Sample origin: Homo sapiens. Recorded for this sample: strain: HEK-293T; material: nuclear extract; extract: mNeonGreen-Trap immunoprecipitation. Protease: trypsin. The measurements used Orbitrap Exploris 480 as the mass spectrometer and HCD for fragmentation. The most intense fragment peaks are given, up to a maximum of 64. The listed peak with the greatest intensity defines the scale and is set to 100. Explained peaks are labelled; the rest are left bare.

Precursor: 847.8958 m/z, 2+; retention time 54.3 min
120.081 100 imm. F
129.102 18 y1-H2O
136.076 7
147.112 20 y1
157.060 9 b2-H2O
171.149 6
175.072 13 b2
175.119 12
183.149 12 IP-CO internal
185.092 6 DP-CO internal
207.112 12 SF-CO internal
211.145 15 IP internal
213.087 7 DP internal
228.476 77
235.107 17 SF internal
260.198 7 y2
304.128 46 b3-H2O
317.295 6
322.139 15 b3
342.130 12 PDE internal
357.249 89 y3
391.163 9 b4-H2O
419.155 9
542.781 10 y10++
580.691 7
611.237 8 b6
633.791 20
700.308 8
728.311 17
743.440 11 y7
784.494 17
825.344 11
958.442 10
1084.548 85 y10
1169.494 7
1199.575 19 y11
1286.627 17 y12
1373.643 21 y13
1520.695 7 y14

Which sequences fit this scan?
SSFSSDPDESEGIPLK
ID confidence: 90%

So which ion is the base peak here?
The peak at m/z 120.081 is imm. F: the immonium ion of phenylalanine.

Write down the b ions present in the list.
b2, b3 and b6.